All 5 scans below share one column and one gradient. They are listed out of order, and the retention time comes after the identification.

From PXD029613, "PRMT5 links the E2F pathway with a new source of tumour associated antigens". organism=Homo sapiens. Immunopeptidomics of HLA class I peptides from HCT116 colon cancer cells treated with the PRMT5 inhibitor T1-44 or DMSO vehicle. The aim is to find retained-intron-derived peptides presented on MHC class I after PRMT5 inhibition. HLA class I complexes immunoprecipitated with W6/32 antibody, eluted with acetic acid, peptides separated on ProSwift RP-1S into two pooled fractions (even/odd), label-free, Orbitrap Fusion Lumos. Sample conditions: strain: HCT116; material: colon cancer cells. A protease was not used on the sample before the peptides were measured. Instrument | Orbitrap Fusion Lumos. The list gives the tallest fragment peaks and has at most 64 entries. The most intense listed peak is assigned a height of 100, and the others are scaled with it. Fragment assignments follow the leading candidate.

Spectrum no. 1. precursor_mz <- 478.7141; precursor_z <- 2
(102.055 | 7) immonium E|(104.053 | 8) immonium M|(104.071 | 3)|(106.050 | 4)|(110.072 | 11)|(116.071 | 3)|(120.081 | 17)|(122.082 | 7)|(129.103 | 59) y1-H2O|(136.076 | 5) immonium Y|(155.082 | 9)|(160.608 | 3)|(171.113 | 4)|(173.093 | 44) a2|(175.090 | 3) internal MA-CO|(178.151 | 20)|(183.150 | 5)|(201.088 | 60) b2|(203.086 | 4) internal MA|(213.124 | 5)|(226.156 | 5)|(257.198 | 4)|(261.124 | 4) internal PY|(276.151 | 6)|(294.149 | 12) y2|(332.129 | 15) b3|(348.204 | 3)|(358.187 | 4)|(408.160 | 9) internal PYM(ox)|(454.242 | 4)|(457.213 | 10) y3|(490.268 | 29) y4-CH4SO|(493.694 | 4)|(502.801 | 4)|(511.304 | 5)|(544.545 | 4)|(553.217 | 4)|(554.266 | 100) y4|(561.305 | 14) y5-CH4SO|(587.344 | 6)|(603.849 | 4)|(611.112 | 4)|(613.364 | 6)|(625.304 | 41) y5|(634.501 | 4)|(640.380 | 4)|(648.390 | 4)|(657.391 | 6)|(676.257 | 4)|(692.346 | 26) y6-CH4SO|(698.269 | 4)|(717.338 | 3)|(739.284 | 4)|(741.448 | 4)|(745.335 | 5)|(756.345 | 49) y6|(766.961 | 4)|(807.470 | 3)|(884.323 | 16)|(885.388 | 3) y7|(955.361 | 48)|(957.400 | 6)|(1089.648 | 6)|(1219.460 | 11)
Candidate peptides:
1) AEMAPYM(ox)K	confident
Retention time: 32.4 min

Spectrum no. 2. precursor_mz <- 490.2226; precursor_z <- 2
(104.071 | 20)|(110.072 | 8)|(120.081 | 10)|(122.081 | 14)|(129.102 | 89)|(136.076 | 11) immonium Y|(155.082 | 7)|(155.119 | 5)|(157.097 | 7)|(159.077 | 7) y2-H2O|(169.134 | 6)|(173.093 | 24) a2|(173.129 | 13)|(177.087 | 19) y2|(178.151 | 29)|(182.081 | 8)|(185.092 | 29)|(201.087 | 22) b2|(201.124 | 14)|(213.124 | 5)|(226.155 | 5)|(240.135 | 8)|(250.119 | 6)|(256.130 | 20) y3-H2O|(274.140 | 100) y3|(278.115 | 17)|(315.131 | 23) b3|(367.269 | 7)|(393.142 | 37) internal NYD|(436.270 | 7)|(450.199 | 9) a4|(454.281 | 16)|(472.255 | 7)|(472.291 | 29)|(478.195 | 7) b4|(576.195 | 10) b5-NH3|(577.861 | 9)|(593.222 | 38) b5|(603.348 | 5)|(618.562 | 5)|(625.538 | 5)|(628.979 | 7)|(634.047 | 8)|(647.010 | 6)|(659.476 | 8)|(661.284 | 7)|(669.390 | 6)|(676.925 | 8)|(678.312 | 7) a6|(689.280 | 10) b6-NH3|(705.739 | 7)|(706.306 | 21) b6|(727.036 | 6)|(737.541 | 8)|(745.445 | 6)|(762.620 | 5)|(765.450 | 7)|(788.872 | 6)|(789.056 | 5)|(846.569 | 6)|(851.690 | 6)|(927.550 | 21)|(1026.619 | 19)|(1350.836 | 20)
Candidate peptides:
1) AENYDIPSA	confident
Retention time: 56.6 min

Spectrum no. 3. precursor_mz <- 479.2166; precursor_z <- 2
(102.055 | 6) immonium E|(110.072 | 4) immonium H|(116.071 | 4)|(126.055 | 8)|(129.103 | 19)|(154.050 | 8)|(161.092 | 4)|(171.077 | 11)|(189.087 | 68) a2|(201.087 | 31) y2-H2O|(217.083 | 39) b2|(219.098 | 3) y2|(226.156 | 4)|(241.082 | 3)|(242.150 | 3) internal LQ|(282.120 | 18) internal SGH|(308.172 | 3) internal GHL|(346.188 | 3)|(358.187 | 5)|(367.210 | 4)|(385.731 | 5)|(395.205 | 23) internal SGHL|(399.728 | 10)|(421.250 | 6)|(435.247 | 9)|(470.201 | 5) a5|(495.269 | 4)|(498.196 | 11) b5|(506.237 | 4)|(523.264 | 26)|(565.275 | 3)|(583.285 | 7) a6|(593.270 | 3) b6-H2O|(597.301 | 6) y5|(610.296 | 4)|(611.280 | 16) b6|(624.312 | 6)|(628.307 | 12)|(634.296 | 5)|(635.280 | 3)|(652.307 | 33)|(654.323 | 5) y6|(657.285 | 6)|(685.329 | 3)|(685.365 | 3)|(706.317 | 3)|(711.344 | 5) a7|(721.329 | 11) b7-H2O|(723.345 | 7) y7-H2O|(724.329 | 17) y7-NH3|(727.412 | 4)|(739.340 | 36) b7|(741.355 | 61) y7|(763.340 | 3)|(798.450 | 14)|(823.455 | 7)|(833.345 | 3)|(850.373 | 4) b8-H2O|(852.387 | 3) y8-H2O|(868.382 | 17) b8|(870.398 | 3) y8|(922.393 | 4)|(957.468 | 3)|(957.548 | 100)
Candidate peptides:
1) SESGHLQEA	confident
Retention time: 26.6 min

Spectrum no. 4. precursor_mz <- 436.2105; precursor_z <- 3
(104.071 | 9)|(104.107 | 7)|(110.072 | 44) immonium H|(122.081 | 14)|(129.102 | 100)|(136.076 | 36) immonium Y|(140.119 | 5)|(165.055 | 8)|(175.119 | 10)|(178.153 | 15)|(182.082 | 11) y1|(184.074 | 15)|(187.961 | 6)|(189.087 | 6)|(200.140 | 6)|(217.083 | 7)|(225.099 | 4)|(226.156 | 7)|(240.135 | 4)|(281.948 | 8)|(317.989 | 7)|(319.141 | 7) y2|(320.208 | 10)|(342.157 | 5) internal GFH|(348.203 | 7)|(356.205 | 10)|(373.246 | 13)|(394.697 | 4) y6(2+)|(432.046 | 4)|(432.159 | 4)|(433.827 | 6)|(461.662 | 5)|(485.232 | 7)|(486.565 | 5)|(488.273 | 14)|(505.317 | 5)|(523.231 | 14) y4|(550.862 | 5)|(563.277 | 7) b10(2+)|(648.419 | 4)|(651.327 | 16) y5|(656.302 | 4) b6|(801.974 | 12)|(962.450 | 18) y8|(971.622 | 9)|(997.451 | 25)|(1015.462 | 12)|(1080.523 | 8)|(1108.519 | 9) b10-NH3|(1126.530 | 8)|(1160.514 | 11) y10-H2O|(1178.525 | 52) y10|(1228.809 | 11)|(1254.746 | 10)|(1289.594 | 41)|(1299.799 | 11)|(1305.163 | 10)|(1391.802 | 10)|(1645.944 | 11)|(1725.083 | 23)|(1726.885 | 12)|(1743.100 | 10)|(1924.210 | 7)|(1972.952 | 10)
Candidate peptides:
1) KSESSHKGFHY	confident
Retention time: 24.1 min

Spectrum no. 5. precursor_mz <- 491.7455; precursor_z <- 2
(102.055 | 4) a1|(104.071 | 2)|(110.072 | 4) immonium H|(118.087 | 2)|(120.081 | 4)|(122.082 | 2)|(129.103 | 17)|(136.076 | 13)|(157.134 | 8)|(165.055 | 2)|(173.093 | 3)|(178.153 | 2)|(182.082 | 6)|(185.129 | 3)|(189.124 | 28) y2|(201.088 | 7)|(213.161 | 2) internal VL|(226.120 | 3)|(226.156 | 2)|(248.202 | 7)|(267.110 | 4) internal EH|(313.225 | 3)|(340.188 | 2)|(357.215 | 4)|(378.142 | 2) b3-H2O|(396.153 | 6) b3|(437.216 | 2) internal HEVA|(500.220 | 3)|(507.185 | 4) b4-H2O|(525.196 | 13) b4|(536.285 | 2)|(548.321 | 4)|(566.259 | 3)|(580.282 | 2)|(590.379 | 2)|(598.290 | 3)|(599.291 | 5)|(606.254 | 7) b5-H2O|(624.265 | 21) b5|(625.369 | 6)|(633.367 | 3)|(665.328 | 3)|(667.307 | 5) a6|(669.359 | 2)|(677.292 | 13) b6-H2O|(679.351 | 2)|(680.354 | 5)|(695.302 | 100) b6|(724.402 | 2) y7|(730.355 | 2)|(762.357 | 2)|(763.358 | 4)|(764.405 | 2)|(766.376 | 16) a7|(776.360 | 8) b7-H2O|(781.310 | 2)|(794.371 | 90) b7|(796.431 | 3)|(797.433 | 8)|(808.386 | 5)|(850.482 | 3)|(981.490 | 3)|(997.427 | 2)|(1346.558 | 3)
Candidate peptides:
1) EEHEVAVLG	confident
Further peaks fit a co-eluting peptide: KIAPNTPQL, charge 2, m/z 491.29; its peaks: 313.225 [b3]; 357.215 [y3]; 625.369 [b6]; 669.359 [y6]; 850.482 [b8]
Retention time: 45.0 min